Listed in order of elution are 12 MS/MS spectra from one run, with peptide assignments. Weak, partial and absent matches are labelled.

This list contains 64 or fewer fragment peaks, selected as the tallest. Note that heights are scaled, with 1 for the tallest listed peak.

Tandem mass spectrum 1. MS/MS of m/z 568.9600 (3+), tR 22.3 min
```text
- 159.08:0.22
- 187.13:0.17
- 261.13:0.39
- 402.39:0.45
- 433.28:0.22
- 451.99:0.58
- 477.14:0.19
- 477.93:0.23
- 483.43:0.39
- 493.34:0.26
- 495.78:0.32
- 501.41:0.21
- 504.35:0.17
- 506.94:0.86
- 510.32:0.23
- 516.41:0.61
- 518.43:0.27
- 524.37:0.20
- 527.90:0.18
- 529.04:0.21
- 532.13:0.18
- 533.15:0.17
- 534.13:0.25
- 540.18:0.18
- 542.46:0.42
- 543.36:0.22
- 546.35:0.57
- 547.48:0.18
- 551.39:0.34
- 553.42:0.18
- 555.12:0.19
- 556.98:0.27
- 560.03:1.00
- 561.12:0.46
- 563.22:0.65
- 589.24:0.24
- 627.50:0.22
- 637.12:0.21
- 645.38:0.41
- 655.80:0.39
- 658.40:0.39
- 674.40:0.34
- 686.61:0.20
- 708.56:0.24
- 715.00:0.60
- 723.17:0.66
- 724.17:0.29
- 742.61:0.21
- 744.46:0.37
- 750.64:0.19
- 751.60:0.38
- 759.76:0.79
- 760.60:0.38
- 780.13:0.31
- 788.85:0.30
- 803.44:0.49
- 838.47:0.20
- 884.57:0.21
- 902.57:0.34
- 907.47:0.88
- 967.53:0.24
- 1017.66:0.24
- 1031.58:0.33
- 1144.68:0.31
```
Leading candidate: SVAHGHVDVELKGN[+0.9840]NK (prob. 0.95)
Assignments: 261.13 y_2, 433.28 y_4, 674.40 y_6, 1017.66 y_9, 627.50 y_11++, 655.80 y_12++, 483.43 y_13+++, 759.76 y_14++, 540.18 y_15+++, 187.13 b_2, 589.24 b_6, 402.39 b_8++, 1031.58 b_10, 516.41 b_10++, 1144.68 b_11, 637.12 b_12++, 723.17 b_14++, 780.13 b_15++, 159.08 a_2, 451.99 y_8++ or b_9++, 803.44 y_7 or b_8, 902.57 y_8 or b_9, 563.22 precursor-H2O+++

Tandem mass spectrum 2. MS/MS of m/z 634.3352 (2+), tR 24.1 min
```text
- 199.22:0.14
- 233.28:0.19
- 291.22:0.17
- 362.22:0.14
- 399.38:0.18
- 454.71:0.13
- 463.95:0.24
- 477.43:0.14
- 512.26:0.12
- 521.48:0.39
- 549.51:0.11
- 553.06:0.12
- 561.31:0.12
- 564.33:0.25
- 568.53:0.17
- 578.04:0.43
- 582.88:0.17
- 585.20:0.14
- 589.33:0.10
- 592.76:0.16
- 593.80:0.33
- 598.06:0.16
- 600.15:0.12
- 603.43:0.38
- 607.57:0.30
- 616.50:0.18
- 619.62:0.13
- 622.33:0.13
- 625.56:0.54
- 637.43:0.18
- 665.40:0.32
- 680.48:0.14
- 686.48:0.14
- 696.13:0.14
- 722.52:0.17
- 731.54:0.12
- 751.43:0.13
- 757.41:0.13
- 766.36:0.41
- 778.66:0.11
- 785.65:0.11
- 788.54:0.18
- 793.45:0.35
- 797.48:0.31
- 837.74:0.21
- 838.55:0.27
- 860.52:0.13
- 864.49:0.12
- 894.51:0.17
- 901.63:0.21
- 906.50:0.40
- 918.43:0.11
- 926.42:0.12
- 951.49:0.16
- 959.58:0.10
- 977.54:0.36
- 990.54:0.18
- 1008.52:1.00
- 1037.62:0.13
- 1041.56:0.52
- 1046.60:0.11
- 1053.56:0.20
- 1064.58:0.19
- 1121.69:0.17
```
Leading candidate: LLDEH[+57.0215]GAIASGK (prob. 0.75)
Assignments: 291.22 y_3, 362.22 y_4, 603.43 y_7, 797.48 y_8, 399.38 y_8++, 926.42 y_9, 463.95 y_9++, 1041.56 y_10, 521.48 y_10++, 578.04 y_11++, 665.40 b_5, 722.52 b_6, 793.45 b_7, 906.50 b_8, 977.54 b_9, 1064.58 b_10, 1121.69 b_11, 959.58 b_9-H2O, 1046.60 b_10-H2O, 199.22 a_2, 637.43 a_5, 625.56 precursor-H2O++

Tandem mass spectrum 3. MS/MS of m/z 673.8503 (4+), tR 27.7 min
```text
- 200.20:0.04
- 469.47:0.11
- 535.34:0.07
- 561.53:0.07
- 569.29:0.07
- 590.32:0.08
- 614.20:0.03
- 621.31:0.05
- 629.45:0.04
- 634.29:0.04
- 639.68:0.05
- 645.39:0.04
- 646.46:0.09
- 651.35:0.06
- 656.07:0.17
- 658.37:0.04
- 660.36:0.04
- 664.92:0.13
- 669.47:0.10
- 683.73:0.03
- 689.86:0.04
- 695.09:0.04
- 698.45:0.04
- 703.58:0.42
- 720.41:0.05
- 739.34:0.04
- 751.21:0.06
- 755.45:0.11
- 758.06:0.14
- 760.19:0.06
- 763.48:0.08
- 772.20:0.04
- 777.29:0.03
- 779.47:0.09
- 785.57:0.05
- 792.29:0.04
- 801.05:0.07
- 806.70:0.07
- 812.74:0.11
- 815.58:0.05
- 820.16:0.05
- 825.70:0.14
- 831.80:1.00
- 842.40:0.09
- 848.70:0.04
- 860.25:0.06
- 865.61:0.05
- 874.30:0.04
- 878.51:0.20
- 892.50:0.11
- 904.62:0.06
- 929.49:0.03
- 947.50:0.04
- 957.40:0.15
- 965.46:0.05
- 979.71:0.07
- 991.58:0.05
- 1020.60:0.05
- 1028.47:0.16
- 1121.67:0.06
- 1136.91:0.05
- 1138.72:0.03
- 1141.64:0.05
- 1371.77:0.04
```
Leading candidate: AKGYGGVRPQIVNTETKELDMGEAK at M+1 (prob. 0.98)
Assignments: 535.34 y_5, 763.48 y_7, 892.50 y_8, 1020.60 y_9, 1121.67 y_10, 561.53 y_10++, 1136.91 y_21++, 812.74 y_22+++, 831.80 y_23+++, 614.20 b_12++, 825.70 b_23+++ or y_23-H2O+++, 669.47 precursor-H2O++++

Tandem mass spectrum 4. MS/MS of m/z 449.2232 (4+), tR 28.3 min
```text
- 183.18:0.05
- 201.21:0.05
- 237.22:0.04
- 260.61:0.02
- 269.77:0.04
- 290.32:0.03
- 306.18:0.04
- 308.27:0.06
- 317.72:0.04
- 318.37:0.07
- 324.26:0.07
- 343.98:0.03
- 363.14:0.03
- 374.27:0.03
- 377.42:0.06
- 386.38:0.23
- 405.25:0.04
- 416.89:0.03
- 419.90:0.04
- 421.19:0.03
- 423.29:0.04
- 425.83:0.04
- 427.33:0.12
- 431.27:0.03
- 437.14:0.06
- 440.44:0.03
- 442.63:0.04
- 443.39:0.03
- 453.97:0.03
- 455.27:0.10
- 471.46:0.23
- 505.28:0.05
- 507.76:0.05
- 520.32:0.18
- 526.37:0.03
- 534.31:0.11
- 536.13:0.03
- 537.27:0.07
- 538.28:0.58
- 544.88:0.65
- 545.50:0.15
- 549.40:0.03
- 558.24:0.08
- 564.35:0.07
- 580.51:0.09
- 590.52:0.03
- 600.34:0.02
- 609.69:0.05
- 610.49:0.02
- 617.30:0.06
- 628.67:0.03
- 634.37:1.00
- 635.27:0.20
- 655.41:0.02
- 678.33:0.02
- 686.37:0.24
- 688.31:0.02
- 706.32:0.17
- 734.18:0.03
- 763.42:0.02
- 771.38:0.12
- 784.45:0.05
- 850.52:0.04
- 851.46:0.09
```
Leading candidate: [+57.0215]-EHVDPAFGLHPYQAR (prob. 0.35); else EH[+57.0215]VDPAFGLHPYQAR (prob. 0.30); else E[+57.0215]HVDPAFGLHPYQAR (prob. 0.10)
Assignments under the best match: 374.27 y_3, 537.27 y_4, 634.37 y_5, 771.38 y_6, 386.38 y_6++, 471.46 y_8++, 544.88 y_9++, 580.51 y_10++, 686.37 y_12++, 324.26 b_2, 423.29 b_3, 538.28 b_4, 706.32 b_6, 427.33 b_7++, 688.31 b_6-H2O, 520.32 y_4-NH3 or b_4-H2O

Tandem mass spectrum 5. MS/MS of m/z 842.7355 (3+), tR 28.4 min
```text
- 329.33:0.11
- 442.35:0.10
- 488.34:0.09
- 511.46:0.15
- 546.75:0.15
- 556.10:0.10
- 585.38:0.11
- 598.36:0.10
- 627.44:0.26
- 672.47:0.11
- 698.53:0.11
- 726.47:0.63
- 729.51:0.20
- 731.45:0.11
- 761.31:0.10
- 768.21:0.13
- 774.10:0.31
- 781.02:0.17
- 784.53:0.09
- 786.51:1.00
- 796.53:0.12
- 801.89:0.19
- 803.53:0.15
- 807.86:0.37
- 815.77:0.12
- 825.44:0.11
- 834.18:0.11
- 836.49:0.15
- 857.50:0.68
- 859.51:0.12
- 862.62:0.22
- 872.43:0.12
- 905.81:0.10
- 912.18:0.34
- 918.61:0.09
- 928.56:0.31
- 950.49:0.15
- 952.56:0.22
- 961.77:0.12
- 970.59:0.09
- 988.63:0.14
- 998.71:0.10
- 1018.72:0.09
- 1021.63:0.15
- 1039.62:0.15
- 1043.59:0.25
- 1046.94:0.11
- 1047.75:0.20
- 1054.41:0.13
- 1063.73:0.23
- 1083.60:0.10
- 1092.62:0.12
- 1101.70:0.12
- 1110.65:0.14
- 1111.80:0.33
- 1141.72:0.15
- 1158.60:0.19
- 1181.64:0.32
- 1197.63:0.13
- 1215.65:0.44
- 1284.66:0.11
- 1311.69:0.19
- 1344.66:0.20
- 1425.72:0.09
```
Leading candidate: VQVHYVPESAAEGDDAAGGTELGPR at M+1 (prob. 0.99)
Assignments: 329.33 y_3, 442.35 y_4, 672.47 y_6, 729.51 y_7, 786.51 y_8, 857.50 y_9, 928.56 y_10, 1043.59 y_11, 1158.60 y_12, 1215.65 y_13, 1344.66 y_14, 627.44 b_5, 726.47 b_6, 952.56 b_8, 1039.62 b_9, 1110.65 b_10, 556.10 b_10++, 1181.64 b_11, 1197.63 y_13-H2O, 1021.63 b_9-H2O, 1092.62 b_10-H2O, 918.61 b_19-H2O++, 836.49 precursor-H2O+++

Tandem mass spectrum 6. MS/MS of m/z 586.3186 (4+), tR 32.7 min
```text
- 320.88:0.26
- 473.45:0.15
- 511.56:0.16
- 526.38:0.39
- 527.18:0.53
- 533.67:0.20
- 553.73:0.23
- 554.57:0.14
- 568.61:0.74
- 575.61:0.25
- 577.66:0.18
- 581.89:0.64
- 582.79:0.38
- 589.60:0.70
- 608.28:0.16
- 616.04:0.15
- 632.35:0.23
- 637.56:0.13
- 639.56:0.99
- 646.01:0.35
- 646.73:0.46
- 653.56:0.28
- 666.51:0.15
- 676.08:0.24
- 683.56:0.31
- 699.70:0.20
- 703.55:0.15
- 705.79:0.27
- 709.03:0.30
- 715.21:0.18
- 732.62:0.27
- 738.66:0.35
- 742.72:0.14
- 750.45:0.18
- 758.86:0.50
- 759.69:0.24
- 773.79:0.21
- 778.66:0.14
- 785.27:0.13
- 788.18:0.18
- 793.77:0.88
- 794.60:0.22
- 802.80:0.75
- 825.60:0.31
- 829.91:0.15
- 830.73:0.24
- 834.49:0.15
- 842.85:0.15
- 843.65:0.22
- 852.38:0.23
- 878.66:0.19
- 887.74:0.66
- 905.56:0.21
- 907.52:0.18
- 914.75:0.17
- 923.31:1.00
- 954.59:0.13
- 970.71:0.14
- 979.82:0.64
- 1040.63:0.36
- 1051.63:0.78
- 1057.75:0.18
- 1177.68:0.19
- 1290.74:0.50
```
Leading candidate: KVGVLADLEDHIPESVAGHGVAK at M+1 (prob. 0.99)
Assignments: 511.56 y_5, 639.56 y_7, 738.66 y_8, 825.60 y_9, 954.59 y_10, 1051.63 y_11, 526.38 y_11++, 773.79 y_15++, 829.91 y_16++, 923.31 y_18++, 616.04 y_18+++, 979.82 y_19++, 1057.75 y_21++, 705.79 y_21+++, 683.56 b_7, 1040.63 b_10, 1177.68 b_11, 589.60 b_11++, 1290.74 b_12, 646.01 b_12++, 758.86 b_14++, 802.80 b_15++, 852.38 b_16++, 676.08 b_20+++, 666.51 b_7-NH3, 778.66 b_8-H2O, 793.77 b_15-H2O++, 568.61 b_6 or y_6, 709.03 y_14++ or b_21+++, 878.66 b_17-H2O++ or y_17-H2O++, 887.74 y_17++ or b_17++, 581.89 precursor-H2O++++

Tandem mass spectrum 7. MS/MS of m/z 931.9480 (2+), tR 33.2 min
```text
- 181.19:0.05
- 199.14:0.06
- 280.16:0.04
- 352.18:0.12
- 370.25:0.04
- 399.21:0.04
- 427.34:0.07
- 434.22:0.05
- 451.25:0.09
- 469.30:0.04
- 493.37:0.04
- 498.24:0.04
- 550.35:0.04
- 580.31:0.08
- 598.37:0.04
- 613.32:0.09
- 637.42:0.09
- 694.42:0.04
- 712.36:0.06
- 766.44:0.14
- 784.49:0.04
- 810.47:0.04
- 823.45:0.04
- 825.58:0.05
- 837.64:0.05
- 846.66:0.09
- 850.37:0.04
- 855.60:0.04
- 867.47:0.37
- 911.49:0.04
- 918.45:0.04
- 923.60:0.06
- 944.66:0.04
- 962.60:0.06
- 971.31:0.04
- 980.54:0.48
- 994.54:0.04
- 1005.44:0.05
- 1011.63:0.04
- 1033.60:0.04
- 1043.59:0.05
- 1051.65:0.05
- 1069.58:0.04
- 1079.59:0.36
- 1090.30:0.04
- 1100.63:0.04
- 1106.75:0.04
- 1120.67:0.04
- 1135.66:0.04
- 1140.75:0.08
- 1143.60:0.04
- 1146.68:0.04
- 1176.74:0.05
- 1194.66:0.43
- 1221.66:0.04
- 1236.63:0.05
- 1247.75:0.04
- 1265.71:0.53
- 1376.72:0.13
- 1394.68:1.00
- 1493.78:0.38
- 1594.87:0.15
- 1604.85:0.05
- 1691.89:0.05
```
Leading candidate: unassigned

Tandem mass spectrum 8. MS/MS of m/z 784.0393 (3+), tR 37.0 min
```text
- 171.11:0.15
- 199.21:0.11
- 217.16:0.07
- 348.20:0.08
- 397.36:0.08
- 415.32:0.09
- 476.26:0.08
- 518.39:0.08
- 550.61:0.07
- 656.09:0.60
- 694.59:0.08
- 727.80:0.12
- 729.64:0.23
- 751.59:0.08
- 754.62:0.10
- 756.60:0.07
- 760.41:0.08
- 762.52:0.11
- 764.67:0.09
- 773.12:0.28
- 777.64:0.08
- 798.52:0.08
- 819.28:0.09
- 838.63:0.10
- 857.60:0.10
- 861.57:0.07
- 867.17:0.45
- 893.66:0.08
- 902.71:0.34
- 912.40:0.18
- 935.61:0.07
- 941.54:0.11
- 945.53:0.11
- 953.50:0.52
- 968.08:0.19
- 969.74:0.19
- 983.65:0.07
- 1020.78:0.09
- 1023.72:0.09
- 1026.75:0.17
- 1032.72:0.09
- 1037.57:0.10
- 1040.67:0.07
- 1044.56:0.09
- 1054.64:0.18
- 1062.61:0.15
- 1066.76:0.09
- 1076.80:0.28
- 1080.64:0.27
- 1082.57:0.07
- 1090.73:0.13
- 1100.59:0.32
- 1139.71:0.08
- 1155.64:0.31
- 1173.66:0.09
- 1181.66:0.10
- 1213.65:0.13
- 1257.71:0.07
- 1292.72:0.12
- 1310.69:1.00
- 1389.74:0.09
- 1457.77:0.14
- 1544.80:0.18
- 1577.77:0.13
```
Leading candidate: VVSEMAGMSFPIFPERGTAADH at M+1 (prob. 0.99)
Assignments: 953.50 y_9, 1100.59 y_10, 1213.65 y_11, 1310.69 y_12, 656.09 y_12++, 1457.77 y_13, 729.64 y_13++, 1544.80 y_14, 773.12 y_14++, 838.63 y_15++, 867.17 y_16++, 902.71 y_17++, 968.08 y_18++, 1032.72 y_19++, 199.21 b_2, 415.32 b_4, 935.61 y_9-H2O, 1082.57 y_10-H2O, 1292.72 y_12-H2O, 893.66 y_17-H2O++, 1023.72 y_19-H2O++, 397.36 b_4-H2O, 171.11 a_2, 518.39 a_5

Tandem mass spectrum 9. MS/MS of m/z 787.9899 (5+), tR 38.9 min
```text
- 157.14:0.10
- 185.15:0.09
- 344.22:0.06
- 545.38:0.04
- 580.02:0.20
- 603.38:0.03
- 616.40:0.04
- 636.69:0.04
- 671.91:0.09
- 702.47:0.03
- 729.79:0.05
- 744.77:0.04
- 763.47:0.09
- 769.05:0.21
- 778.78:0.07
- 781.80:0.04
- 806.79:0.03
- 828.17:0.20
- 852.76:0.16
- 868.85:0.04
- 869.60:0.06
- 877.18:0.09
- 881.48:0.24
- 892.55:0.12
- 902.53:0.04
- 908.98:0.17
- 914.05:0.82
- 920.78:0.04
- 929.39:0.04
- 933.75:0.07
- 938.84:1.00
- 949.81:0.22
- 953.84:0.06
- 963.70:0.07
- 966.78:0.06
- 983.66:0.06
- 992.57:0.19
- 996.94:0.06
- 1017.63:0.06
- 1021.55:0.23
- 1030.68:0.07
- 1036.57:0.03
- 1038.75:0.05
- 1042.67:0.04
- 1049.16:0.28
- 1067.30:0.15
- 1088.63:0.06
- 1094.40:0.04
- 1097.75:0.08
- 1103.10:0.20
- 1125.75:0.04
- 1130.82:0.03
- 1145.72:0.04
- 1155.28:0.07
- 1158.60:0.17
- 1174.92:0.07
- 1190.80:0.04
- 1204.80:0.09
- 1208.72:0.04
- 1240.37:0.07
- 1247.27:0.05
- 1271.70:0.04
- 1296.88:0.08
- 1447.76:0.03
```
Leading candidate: ALVEDVYGLKLEGEDDRAAAFDVDALHEEFAAIGER at M+2 (prob. 0.99)
Assignments: 545.38 y_5, 616.40 y_6, 763.47 y_7, 892.55 y_8, 1021.55 y_9, 1158.60 y_10, 580.02 y_10++, 1271.70 y_11, 671.91 y_12++, 949.81 y_26+++, 992.57 y_27+++, 1049.16 y_29+++, 185.15 b_2, 1088.63 b_10, 1296.88 b_24++, 344.22 y_3-NH3, 157.14 a_2 or y_1-H2O

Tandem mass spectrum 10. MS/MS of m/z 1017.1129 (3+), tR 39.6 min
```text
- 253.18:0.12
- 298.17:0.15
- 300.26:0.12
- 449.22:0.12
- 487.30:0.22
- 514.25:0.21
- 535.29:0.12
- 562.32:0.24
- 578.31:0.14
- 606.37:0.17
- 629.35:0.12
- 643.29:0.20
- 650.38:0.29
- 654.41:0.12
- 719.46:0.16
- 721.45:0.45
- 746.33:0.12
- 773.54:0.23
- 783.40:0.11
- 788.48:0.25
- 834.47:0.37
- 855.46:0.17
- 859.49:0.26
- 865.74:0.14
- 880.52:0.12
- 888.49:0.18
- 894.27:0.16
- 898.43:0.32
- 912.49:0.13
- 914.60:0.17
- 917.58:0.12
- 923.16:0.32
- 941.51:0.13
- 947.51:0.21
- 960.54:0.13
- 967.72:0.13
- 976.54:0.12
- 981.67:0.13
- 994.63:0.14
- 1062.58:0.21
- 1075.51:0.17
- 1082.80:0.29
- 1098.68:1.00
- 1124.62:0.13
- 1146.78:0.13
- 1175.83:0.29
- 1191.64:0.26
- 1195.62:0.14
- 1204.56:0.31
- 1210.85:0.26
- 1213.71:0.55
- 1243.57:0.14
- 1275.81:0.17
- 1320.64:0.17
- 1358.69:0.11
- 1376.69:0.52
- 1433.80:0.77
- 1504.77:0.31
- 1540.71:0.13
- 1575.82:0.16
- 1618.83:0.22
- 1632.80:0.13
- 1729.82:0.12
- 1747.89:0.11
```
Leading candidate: IDAFDPEATDEPDGPTGEEDLLAYYAHP at M+1 (prob. 0.99)
Assignments: 253.18 y_2, 487.30 y_4, 650.38 y_5, 721.45 y_6, 834.47 y_7, 947.51 y_8, 1062.58 y_9, 1191.64 y_10, 1320.64 y_11, 1575.82 y_14, 1632.80 y_15, 1747.89 y_16, 923.16 y_17++, 1195.62 y_22++, 300.26 b_3, 562.32 b_5, 859.49 b_8, 960.54 b_9, 1075.51 b_10, 1204.56 b_11, 1729.82 y_16-H2O, 788.48 b_7 or y_14++

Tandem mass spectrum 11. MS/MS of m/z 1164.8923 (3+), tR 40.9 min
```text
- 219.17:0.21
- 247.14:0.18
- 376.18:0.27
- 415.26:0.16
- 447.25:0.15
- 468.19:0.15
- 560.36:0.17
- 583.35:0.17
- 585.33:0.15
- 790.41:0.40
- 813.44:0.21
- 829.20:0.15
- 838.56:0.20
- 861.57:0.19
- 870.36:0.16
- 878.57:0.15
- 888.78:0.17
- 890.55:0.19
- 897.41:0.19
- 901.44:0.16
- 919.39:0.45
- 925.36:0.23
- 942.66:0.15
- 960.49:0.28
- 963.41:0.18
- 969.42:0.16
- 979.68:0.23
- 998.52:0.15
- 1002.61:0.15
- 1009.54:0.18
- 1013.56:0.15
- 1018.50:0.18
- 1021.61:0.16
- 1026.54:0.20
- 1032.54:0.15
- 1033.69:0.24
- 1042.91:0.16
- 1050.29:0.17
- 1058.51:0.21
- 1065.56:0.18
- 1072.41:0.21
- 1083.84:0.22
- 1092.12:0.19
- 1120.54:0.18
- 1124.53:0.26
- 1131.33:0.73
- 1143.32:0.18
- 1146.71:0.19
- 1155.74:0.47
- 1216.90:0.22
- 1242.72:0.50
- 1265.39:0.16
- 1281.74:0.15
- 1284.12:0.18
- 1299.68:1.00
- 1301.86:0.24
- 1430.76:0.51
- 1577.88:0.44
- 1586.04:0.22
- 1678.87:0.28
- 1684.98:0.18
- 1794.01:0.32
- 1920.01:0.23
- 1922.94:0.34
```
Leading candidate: FVEVAEDVAVGDPLQEDTFMGPLIETEHFEK at M+1 (prob. 0.99)
Assignments: 560.36 y_4, 919.39 y_7, 1032.54 y_8, 1242.72 y_10, 1299.68 y_11, 1430.76 y_12, 1577.88 y_13, 1678.87 y_14, 1794.01 y_15, 897.41 y_15++, 1922.94 y_16, 1131.33 y_19++, 247.14 b_2, 376.18 b_3, 960.49 b_9, 1281.74 y_11-H2O, 219.17 a_2, 790.41 y_6 or b_7, 901.44 y_7-H2O or y_24+++

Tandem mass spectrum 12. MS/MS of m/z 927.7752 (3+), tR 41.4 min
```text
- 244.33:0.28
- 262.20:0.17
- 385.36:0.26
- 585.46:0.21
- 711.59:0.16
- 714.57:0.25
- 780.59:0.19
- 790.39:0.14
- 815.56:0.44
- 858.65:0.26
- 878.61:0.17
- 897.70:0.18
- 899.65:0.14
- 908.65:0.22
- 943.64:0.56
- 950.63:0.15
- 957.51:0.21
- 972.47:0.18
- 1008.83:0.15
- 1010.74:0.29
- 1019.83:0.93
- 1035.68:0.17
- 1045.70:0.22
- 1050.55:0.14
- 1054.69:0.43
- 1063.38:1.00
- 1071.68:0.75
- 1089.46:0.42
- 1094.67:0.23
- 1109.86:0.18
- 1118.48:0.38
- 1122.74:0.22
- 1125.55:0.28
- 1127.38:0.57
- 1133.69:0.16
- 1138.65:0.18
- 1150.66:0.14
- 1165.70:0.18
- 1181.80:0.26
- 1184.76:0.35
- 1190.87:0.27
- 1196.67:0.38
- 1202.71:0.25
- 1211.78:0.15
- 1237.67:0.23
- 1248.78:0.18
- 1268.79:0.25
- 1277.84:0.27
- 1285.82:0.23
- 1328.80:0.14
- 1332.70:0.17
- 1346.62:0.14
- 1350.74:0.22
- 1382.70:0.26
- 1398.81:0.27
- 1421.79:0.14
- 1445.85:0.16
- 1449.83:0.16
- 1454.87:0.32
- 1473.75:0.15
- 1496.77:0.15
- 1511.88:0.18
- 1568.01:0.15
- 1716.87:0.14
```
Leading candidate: DLGDQQSPFDAWNTLQQTESLPLR and a sodium ion in place of a proton (+21.982 Da), position not fixed by the fragments (prob. 0.90)
Assignments: 385.36 y_3, 585.46 y_5, 714.57 y_6, 815.56 y_7, 943.64 y_8, 1071.68 y_9, 1184.76 y_10, 1285.82 y_11, 897.70 y_15++, 1019.83 y_17++, 1063.38 y_18++, 1127.38 y_19++, 1248.78 y_21++, 1125.55 b_10, 1196.67 b_11, 1382.70 b_12, 1496.77 b_13, 1010.74 y_17-H2O++, 790.39 b_14-H2O++, 1133.69 b_20-H2O++, 1268.79 y_11-NH3 or y_22-NH3++

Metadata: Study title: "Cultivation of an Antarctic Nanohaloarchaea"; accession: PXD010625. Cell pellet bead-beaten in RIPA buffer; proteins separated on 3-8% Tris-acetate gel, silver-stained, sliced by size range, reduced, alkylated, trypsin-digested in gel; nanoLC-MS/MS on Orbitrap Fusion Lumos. Conditions of this sample: run type: fraction series; organism: Candidatus Nanohaloarchaeum antarcticus with Halorubrum lacusprofundi (enrichment co-culture); material: cells (whole cell protein extract); extract: SDS-PAGE gel slice, in-gel trypsin digest; fraction: gel slice 52-95 kDa. The protease used was trypsin. The spectra were recorded on Orbitrap Fusion Lumos. Fragment masses are of low resolution, good to about 0.5 m/z.